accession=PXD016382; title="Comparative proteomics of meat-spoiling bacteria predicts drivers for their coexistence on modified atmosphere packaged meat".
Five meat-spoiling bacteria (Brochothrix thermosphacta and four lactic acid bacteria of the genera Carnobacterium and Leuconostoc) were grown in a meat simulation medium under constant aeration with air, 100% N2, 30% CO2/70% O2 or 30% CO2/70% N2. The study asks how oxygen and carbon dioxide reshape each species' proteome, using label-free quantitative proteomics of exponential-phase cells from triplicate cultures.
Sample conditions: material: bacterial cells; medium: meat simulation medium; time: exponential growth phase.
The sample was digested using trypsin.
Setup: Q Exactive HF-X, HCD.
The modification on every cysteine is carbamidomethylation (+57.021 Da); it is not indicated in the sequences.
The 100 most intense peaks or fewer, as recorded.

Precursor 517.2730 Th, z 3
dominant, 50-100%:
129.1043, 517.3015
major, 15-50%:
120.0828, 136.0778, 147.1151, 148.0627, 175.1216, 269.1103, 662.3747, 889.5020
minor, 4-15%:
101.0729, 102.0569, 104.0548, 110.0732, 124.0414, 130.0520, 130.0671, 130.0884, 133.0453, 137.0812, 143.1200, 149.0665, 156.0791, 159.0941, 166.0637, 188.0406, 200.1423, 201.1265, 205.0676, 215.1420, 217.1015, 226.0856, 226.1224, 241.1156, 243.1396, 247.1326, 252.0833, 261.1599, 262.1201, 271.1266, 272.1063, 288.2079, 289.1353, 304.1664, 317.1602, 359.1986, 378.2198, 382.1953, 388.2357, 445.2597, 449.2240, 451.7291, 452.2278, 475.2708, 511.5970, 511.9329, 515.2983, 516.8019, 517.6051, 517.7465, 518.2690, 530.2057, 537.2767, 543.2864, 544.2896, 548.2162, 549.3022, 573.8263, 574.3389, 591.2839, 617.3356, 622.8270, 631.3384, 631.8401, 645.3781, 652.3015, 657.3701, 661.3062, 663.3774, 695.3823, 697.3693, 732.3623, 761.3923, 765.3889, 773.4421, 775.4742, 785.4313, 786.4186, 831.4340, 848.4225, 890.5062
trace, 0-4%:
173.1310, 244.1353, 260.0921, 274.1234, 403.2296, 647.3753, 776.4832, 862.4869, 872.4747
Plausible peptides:
1. CKDGSINLFRPDK	0.99
Modifications: only the fixed ones
Chemical formula: C66H108N20O21S
Calculated mass: 1548.7719 Da
Error: +16.3 ppm
Share of listed intensity explained: 29%
Bond coverage: 10 of 12
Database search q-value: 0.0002
Organism: Brochothrix thermosphacta
Measured neutral mass: 1548.797 Da
Order not shown by the fragments: G4-S5, P11-D12
Fragment assignments:
- 120.0828: imm. F
- 129.1043: y(1)-H2O
- 130.0884: y(1)-NH3
- 133.0453: a(1)
- 147.1151: y(1)
- 244.1353: y(2)-H2O
- 260.0921: DGS internal
- 271.1266: b(2)-H2O
- 272.1063: b(2)-NH3
- 289.1353: b(2)
- 359.1986: y(3)
- 388.2357: y(6)(2+)
- 445.2597: y(7)(2+)
- 511.5970: precursor-NH3(3+)
- 511.9329: precursor-NH3(3+) 13C
- 515.2983: y(4)
- 530.2057: b(5)-H2O
- 548.2162: b(5)
- 573.8263: y(10)(2+)
- 622.8270: y(11)-NH3(2+)
- 631.3384: y(11)(2+)
- 631.8401: y(11)(2+) 13C
- 661.3062: b(6)
- 662.3747: y(5)
- 663.3774: y(5) 13C
- 695.3823: y(12)(2+)
- 872.4747: y(7)-NH3
- 889.5020: y(7)
- 890.5062: y(7) 13C